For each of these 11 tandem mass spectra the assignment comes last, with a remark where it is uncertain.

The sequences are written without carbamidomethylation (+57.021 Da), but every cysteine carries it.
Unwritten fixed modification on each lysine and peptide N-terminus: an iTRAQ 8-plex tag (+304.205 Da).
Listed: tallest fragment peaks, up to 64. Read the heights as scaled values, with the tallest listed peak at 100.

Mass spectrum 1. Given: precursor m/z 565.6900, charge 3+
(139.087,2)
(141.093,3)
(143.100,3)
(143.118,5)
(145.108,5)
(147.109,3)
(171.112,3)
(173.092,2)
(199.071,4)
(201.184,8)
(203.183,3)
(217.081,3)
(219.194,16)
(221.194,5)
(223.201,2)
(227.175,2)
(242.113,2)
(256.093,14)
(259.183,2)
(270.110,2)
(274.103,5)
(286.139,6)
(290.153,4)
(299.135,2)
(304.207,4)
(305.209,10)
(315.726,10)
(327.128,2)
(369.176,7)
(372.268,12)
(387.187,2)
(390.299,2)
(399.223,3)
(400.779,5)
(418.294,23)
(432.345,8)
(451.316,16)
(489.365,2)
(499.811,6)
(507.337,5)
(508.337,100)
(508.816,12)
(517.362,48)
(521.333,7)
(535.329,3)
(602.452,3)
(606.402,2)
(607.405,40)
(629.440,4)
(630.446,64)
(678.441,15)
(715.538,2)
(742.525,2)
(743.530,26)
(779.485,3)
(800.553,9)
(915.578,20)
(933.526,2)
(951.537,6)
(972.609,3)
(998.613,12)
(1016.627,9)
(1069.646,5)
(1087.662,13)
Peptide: LVLLGDTAVGK selected as M+1 (prob. 99%)
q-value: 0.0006 | Source protein: Uncharacterized protein (PTTT1_LOCUS28209, A0A8J9X4H6) | Location: 18-28 | Organism: Phaeodactylum tricornutum | Stretches of unproven order: none
Fragment annotation: y1 = 451.316, y2 = 508.337, y3 = 607.405, y3 2+ = 304.207, y4 = 678.441, y5 = 779.485, y7 = 951.537, b1 = 418.294, b2 = 517.362, b3 = 630.446, b4 = 743.530, b5 = 800.553, b6 = 915.578, b7 = 1016.627, b8 = 1087.662, y7-H2O = 933.526, b7-H2O = 998.613, b8-H2O = 1069.646, a1 = 390.299, a2 = 489.365, a3 = 602.452, a4 = 715.538, internal LG-CO = 143.118, internal LG = 171.112, internal TA = 173.092, internal DT-H2O = 199.071, internal DT = 217.081, internal LL = 227.175, internal GDT-H2O = 256.093, internal GDT = 274.103, internal LGD = 286.139, internal LGDT = 387.187, internal LLGD = 399.223, cleaved tag = 305.209

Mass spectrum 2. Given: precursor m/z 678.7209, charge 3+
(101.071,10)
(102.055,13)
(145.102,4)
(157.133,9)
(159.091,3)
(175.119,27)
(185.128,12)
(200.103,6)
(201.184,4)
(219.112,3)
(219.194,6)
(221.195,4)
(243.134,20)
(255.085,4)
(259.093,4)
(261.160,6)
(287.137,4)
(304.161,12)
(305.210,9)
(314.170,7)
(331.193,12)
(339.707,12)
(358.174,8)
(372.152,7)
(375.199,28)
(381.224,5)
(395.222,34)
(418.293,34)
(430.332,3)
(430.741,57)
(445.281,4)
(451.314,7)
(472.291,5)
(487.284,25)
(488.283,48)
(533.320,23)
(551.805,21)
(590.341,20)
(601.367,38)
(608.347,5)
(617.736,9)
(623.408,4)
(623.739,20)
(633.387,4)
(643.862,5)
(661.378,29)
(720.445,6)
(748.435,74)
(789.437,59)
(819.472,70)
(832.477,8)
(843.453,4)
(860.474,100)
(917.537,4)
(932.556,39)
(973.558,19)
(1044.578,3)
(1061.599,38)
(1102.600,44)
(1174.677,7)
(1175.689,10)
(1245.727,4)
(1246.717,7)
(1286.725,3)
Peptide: LN[Deamidated]GAQALELAFLIAER (prob. 99%)
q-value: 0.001 | Source protein: Phospho-2-dehydro-3-deoxyheptonate aldolase (AroA, B7FRJ9) | Location: 474-489 | Organism: Phaeodactylum tricornutum | Stretches of unproven order: none
Fragment annotation: y1 = 175.119, y2 = 304.161, y3 = 375.199, y4 = 488.283, y5 = 601.367, y6 = 748.435, y7 = 819.472, y8 = 932.556, y9 = 1061.599, y10 = 1174.677, y11 = 1245.727, b1 = 418.293, b2 = 533.320, b3 = 590.341, b4 = 661.378, b5 = 789.437, b6 = 860.474, b7 = 973.558, b8 = 1102.600, b10 = 1286.725, y2-NH3 = 287.137, y3-NH3 = 358.174, y9-NH3 = 1044.578, b6-NH3 = 843.453, a4 = 633.387, a6 = 832.477, internal AL-CO = 157.133, internal AL = 185.128, internal AQ = 200.103, internal AF = 219.112, internal LE = 243.134, internal FL = 261.160, internal ALE = 314.170, internal N[Deamidated]GAQ = 372.152, internal LAFL = 445.281, imm. Q = 101.071, imm. E = 102.055, cleaved tag = 305.210, y10 iso1 = 1175.689

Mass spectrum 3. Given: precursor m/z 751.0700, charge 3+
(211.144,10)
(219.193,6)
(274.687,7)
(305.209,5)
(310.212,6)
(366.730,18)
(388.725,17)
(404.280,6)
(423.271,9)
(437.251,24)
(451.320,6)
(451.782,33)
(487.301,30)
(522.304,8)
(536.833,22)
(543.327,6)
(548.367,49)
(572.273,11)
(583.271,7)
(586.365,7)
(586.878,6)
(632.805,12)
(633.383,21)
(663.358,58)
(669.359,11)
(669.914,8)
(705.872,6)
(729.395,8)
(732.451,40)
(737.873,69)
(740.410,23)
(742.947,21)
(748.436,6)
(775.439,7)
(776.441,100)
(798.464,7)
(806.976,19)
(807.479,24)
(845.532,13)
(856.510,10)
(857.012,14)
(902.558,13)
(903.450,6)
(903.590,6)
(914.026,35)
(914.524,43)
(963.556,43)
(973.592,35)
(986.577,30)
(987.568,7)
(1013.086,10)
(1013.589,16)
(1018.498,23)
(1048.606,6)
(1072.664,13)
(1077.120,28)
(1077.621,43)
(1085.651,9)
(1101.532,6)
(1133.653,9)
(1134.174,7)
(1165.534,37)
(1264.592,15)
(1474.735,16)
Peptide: SAAEIPLVM[Oxidation]DYAFYIAR selected as M+1 (prob. 99%)
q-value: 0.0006 | Source protein: Carboxy-lyase (PHATRDRAFT_56476, B7G2T9) | Location: 258-274 | Organism: Phaeodactylum tricornutum | Stretches of unproven order: S1-E4, P6-L7, D10-Y11, A12-F13, Y14-R17
Fragment annotation: y4 = 522.304, y6 = 740.410, y8 = 1018.498, y9 = 1165.534, y9 2+ = 583.271, y10 = 1264.592, y10 2+ = 632.805, y12 = 1474.735, y12 2+ = 737.873, b4 = 663.358, b5 = 776.441, b7 = 986.577, b8 = 1085.651, y9-CH4SO = 1101.532, y12-CH4SO 2+ = 705.872, prec-CH4SO 3+ = 729.395, internal PLV = 310.212, internal PLVM[Oxidation]D = 572.273

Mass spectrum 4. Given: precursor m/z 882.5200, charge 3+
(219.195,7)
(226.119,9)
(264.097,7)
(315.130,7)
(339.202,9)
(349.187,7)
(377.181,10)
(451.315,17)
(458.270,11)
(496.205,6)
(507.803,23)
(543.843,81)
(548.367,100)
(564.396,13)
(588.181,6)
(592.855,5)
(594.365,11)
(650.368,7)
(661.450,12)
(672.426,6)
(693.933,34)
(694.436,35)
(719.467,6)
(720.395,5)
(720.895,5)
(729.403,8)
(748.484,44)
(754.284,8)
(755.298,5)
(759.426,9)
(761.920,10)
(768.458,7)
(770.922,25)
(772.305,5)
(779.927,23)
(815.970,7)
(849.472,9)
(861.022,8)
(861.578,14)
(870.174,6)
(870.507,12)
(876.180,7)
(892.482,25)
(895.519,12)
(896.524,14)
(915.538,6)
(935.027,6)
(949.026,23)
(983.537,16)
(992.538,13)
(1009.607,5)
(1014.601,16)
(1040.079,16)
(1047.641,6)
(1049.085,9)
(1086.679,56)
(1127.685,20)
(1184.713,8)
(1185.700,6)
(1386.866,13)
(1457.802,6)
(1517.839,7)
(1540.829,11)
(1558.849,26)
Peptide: LHNVFVIGN[Deamidated]GTTPQISLPK selected as M+1 (prob. 90%)
Source protein: 40S ribosomal protein S4 (PHATRDRAFT_17324, B7FNY3) | Location: 222-240 | Organism: Phaeodactylum tricornutum | Stretches of unproven order: L1-V4, G10-T11, P13-Q14
Fragment annotation: y1 = 451.315, y2 = 548.367, y3 = 661.450, y4 = 748.484, y5 = 861.578, y7 = 1086.679, y7 2+ = 543.843, y8 2+ = 594.365, y12 = 1517.839, y12 2+ = 759.426, y13 2+ = 815.970, b4 = 768.458, b5 = 915.538, b5 2+ = 458.270, b6 = 1014.601, b6 2+ = 507.803, b7 = 1127.685, b8 = 1184.713, b8 2+ = 592.855, b9 2+ = 650.368, b11 = 1457.802, b11 2+ = 729.403, b12 = 1558.849, b12 2+ = 779.927, b14 2+ = 892.482, b15 2+ = 949.026, b16 2+ = 992.538, b17 2+ = 1049.085, b11-H2O 2+ = 720.395, b11-NH3 2+ = 720.895, b12-H2O = 1540.829, b12-H2O 2+ = 770.922, b16-H2O 2+ = 983.537, b17-H2O 2+ = 1040.079, prec-H2O 3+ = 876.180, internal PQ = 226.119, internal PQI = 339.202

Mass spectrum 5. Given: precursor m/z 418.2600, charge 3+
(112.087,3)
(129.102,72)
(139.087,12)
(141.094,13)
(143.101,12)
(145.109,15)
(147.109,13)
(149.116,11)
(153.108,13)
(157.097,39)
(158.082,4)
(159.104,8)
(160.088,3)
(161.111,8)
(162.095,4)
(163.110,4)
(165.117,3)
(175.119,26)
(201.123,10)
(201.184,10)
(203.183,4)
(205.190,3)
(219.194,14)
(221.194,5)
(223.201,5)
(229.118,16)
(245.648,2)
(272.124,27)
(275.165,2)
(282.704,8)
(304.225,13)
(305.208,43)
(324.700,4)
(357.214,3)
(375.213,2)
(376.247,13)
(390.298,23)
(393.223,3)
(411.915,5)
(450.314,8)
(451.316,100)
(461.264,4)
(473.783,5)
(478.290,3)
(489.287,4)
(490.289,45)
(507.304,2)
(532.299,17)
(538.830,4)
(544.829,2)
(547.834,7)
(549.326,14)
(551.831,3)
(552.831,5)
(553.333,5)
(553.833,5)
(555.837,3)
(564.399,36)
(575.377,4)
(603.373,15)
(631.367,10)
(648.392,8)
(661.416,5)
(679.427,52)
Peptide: ANIVAFRR selected as M+2 (prob. 99%)
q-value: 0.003 | Source protein: T-complex protein 1 subunit gamma (PHATRDRAFT_21789, B7G4D0) | Location: 320-327 | Organism: Phaeodactylum tricornutum | Stretches of unproven order: F6-R7
Fragment annotation: y1 = 175.119, y3 = 478.290, y4 = 549.326, y4 2+ = 275.165, y5 = 648.392, y5 2+ = 324.700, b1 = 376.247, b2 = 490.289, b3 = 603.373, b7 2+ = 538.830, y3-NH3 = 461.264, y4-NH3 = 532.299, y5-NH3 = 631.367, a3 = 575.377, prec-NH3 3+ = 411.915, internal AFR = 375.213, imm. R-NH3 = 112.087

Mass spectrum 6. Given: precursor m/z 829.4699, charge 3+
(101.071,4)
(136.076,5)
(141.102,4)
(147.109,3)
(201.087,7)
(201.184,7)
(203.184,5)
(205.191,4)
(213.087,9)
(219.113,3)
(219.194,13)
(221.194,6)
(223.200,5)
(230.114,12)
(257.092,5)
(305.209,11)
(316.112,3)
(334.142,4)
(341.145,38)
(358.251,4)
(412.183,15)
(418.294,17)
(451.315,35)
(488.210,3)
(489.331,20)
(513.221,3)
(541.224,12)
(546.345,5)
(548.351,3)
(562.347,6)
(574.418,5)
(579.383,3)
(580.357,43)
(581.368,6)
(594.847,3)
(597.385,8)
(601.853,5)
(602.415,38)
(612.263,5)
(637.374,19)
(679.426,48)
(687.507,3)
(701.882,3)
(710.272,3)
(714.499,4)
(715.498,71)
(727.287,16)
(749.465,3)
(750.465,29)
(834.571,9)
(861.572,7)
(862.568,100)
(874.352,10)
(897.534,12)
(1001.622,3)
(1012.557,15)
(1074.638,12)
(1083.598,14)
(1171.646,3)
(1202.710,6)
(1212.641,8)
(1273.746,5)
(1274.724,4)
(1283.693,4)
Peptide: IALLFPDQAEADFAVEK selected as M+1 (prob. 99%)
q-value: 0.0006 | Source protein: DUF1995 domain-containing protein (PHATR_44212, B5Y5Q7) | Location: 145-161 | Organism: Phaeodactylum tricornutum | Stretches of unproven order: P6-D7
Fragment annotation: y1 = 451.315, y2 = 580.357, y3 = 679.426, y4 = 750.465, y5 = 897.534, y6 = 1012.557, y7 = 1083.598, y8 = 1212.641, b1 = 418.294, b2 = 489.331, b3 = 602.415, b4 = 715.498, b5 = 862.568, b7 = 1074.638, b8 = 1202.710, b9 = 1273.746, y2-H2O = 562.347, a3 = 574.418, a4 = 687.507, a5 = 834.571, internal AE = 201.087, internal PD = 213.087, internal FA = 219.113, internal EAD = 316.112, internal PDQ = 341.145, internal PDQA = 412.183, internal FPDQ = 488.210, internal PDQAE = 541.224, internal PDQAEA = 612.263, imm. Q = 101.071, cleaved tag = 305.209

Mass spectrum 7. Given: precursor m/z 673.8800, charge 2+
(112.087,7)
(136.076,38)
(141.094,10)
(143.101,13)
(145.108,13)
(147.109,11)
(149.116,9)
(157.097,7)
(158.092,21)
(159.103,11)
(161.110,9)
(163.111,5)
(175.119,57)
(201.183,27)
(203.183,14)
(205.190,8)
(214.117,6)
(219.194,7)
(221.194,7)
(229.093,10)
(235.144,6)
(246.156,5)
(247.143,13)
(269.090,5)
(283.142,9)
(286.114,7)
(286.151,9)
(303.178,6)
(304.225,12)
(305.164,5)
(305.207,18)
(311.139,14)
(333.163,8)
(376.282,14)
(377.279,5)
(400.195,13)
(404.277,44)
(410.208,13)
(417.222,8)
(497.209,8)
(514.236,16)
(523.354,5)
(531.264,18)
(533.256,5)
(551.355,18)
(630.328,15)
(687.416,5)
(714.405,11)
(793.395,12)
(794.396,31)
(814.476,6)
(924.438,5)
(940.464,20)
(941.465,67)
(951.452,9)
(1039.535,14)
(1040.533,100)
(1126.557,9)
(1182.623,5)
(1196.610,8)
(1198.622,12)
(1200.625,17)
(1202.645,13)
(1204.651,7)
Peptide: VFYVNNGAR selected as M+3 (prob. 99%)
Source protein: Geranylgeranyl diphosphate reductase, chloroplastic (PTTT1_LOCUS1495, A0A8J9T4A5) | Location: 287-295 | Organism: Phaeodactylum tricornutum | Stretches of unproven order: none
Fragment annotation: y1 = 175.119, y2 = 246.156, y3 = 303.178, y4 = 417.222, y5 = 531.264, y6 = 630.328, y7 = 793.395, y8 = 940.464, b1 = 404.277, b2 = 551.355, y1-NH3 = 158.092, y3-NH3 = 286.151, y4-NH3 = 400.195, y5-NH3 = 514.236, a1 = 376.282, a2 = 523.354, internal NNG = 286.114, internal FYV = 410.208, imm. R-NH3 = 112.087, imm. Y = 136.076, y7 iso1 = 794.396, y8 iso1 = 941.465

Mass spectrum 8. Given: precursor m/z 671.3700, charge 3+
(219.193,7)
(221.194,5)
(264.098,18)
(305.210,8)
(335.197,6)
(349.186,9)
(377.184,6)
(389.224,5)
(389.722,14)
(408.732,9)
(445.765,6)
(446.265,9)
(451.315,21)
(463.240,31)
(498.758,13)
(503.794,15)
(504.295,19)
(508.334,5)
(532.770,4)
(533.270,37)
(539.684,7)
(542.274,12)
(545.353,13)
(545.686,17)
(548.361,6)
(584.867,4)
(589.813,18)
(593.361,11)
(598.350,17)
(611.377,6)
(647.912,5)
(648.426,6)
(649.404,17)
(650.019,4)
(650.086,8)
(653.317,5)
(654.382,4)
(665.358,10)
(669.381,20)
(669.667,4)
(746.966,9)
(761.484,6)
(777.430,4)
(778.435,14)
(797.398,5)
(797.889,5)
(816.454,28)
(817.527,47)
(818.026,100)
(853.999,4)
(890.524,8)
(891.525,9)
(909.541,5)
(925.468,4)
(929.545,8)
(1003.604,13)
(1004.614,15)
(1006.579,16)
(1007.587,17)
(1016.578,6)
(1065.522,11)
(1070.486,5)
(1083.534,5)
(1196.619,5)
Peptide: AAMIAM[Dioxidation]ASLFAM[Oxidation]K (prob. 50%); else AAM[Dioxidation]IAMASLFAM[Oxidation]K (prob. 40%)
The fragments leave the site open.
Source protein: Chlorophyll a-b binding protein, chloroplastic (PTTT1_LOCUS40179, A0A8J9X6J9) | Location: 96-108 | Organism: Phaeodactylum tricornutum
Fragment annotation for the first candidate: y1 = 451.315, y2 = 598.350, y3 = 669.381, y3 2+ = 335.197, y4 = 816.454, y4 2+ = 408.732, y5 = 929.545, y6 = 1016.578, b6 = 925.468, b8 = 1083.534, b9 = 1196.619, b8-H2O = 1065.522, prec-H2O 3+ = 665.358, cleaved tag = 305.210

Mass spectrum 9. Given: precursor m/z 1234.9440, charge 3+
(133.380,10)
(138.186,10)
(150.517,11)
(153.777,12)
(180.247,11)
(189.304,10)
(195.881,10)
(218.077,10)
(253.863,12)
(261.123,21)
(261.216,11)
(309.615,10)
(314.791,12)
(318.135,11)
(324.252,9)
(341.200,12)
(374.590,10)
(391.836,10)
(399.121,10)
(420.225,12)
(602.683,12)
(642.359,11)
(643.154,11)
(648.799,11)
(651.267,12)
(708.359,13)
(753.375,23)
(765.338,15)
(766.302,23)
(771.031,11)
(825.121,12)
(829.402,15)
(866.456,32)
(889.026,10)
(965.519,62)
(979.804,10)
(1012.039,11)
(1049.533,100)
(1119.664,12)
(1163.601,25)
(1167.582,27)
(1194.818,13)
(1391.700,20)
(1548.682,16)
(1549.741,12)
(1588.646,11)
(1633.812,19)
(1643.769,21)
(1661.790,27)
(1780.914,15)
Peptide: DAFDLVSDM[Oxidation]FSIPYFN[Deamidated]QDILPSQSNTFLR selected as M+1 (prob. 50%); else DAFDLVSDM[Oxidation]FSIPYFNQDILPSQSNTFLR selected as M+2 (prob. 20%); else DAFDLVSDM[Oxidation]FSIPYFNQ[Deamidated]DILPSQSNTFLR selected as M+1 (prob. 15%); else DAFDLVSDM[Oxidation]FSIPYFNQDILPSQSN[Deamidated]TFLR selected as M+1 (prob. 5%); else another sequence or form (prob. 10%)
The extra dalton could be deamidation or an isotope peak.
Source protein: SHSP domain-containing protein (PTTT1_LOCUS6917, A0A8J9TET6) | Location: 39-67 | Organism: Phaeodactylum tricornutum
Fragment annotation for the first candidate: y9 = 1049.533, y14 = 1633.812, b4 = 753.375, b5 = 866.456, b6 = 965.519, b8 = 1167.582, b12 = 1661.790, b12-H2O = 1643.769, internal PYFN[Deamidated]QD = 766.302

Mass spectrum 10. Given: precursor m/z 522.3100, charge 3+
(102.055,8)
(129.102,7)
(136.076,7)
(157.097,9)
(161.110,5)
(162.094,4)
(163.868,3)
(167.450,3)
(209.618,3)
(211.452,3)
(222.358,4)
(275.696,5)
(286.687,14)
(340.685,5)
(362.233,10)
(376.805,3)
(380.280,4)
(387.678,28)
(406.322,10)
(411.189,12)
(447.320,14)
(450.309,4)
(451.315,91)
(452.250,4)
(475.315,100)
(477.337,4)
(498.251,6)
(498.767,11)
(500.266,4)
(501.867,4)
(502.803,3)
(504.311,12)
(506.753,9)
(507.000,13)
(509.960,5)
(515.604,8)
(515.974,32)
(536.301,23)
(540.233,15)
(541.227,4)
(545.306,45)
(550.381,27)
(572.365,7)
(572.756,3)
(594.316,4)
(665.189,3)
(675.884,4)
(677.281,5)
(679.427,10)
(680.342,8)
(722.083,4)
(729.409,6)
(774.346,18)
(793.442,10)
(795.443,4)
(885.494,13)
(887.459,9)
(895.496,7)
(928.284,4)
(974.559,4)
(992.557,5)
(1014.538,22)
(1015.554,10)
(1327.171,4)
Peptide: GLPPTDEVK selected as M+1 (prob. 99%)
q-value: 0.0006 | Source protein: Elongation factor 1-gamma (PHATRDRAFT_26176, B7FUD3) | Location: 375-383 | Organism: Phaeodactylum tricornutum | Stretches of unproven order: T5-D6
Fragment annotation: y1 = 451.315, y2 = 550.381, y2 2+ = 275.696, y3 = 679.427, y5 = 895.496, y6 = 992.557, y7 2+ = 545.306, b1 = 362.233, b2 = 475.315, b3 = 572.365, b6 = 885.494, b7 = 1014.538, y7-H2O 2+ = 536.301, a2 = 447.320, prec-H2O 3+ = 515.974, internal PPTD = 411.189, imm. E = 102.055

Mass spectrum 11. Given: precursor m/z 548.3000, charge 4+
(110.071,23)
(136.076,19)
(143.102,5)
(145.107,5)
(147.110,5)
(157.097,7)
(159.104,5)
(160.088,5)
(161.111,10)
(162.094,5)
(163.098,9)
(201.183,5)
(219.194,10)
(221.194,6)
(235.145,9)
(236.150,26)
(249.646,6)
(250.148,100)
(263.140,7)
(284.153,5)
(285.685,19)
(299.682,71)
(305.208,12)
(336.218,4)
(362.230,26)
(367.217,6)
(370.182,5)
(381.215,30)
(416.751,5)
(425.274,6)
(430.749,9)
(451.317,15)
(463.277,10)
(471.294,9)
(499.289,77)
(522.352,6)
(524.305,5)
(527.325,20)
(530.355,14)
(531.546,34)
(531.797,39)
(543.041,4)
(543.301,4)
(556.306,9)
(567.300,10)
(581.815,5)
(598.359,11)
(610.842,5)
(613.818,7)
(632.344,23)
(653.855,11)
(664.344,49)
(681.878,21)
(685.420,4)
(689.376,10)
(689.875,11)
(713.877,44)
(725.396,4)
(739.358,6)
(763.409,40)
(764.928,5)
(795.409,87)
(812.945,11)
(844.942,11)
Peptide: GHVYVTDM[Oxidation]DRIEK selected as M+3 (prob. 99%)
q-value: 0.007 | Source protein: E1 ubiquitin-activating enzyme (hUba1, B7G3Z1) | Location: 480-492 | Organism: Phaeodactylum tricornutum | Stretches of unproven order: M8-D9, R10-E12
Fragment annotation: y1 = 451.317, y4 2+ = 425.274, y6 2+ = 556.306, y7 2+ = 613.818, y8 2+ = 664.344, y9 2+ = 713.877, y10 2+ = 795.409, y11 2+ = 844.942, b1 = 362.230, b2 = 499.289, b2 2+ = 250.148, b3 = 598.359, b3 2+ = 299.682, b4 2+ = 381.215, b5 2+ = 430.749, y6-CH4SO 2+ = 524.305, y8-CH4SO 2+ = 632.344, y9-CH4SO 2+ = 681.878, y10-CH4SO 2+ = 763.409, y11-CH4SO 2+ = 812.945, b10-NH3 2+ = 739.358, a2 = 471.294, prec-CH4SO 4+ = 531.546, prec-H2O 4+ = 543.041, internal VY-CO = 235.145, internal VY = 263.140, imm. H = 110.071, imm. Y = 136.076, prec-CH4SO 4+ iso1 = 531.797

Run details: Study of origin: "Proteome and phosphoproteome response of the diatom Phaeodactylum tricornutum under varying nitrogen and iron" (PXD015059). The biological material was derived from Phaeodactylum tricornutum. Trypsin digestion, iTRAQ 8-plex labelling, fractionation, IMAC phosphopeptide enrichment for phospho runs, LC-MS/MS on LTQ Orbitrap Velos or Velos Pro. The protease here was trypsin. The peptides were measured on LTQ Orbitrap Velos.